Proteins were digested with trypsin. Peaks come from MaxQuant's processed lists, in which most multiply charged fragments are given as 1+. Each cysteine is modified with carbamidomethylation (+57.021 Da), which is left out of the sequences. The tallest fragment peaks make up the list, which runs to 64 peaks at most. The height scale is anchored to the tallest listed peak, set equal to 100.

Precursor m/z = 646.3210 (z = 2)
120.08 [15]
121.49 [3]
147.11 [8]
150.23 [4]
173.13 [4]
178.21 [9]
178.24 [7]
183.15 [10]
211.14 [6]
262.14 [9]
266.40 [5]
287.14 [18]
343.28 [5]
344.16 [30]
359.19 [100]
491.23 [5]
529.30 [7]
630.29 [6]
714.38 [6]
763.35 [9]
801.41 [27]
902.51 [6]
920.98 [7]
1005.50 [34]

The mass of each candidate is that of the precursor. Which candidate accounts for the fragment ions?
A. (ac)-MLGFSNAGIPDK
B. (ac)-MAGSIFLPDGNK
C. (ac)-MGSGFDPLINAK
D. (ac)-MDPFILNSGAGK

Answer: A
The b and y ions that match come to 11 for A, 1 for B, 1 for C and 1 for D.

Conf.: confident
Ion assignments: 120.08 imm. F, 147.11 y1, 183.15 int. IP-CO, 211.14 int. IP, 262.14 y2, 287.14 b2, 344.16 b3, 359.19 y3, 491.23 b4, 529.30 y5, 714.38 y7, 763.35 b7, 801.41 y8, 1005.50 y10